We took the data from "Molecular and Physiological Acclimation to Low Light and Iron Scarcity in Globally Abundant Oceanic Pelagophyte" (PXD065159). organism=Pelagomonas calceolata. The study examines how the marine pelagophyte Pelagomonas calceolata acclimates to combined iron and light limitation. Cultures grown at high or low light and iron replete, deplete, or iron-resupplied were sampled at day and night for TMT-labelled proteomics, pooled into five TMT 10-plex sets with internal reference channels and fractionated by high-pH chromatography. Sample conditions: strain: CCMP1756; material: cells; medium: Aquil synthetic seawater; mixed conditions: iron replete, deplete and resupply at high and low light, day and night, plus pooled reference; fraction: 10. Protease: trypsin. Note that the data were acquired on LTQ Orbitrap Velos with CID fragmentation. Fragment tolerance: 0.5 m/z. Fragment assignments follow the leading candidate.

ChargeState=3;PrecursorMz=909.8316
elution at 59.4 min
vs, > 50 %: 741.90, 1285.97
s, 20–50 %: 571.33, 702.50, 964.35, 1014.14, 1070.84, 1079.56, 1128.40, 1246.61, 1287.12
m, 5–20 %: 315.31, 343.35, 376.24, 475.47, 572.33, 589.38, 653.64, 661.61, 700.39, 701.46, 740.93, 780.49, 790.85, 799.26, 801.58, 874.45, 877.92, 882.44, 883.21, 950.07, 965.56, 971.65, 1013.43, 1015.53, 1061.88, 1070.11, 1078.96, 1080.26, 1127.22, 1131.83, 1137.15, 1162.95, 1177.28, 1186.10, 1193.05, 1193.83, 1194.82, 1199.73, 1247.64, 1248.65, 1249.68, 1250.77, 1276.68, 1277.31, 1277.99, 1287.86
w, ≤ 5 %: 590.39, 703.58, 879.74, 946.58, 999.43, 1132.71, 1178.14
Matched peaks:
376.24,y1+ +K(tmt)
475.47,y2+ +V
589.38,y3+ +N
702.50,y4+ +I
801.58,y5+ +V
661.61,y7++ +K(tmt)Y
741.90,y8++ +C(cam)
799.26,y9++ +D
1079.56,y15++
1193.05,y17++ +ID
343.35,b1+ +(tmt)-I
571.33,b3+ +ID
700.39,b4+ +E
1246.61,b10+
882.44,b12++ +C(cam)K(tmt)
964.35,b13++ +Y
1013.43,b14++ +V
1127.22,b16++ +IN
946.58,y6-H2O+
315.31,a1+
1070.11,b15++ or y15-H2O++
590.39,y3+ 13C
701.46,b4+ 13C
703.58,y4+ 13C
1247.64,b10+ 13C
Assignment: (tmt)-IIDESGTGEDC(cam)K(tmt)YVINVK(tmt)
P(correct): 0.99
Chemical formula: C111[13C]12H202N25[15N]3O38S; Calculated mass: 2726.4769 Da; Mass error: -1.4 ppm; Matched intensity: 49%; Bond coverage: 12 of 17; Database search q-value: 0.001; Order not shown by the fragments: I2-D3, S5-E9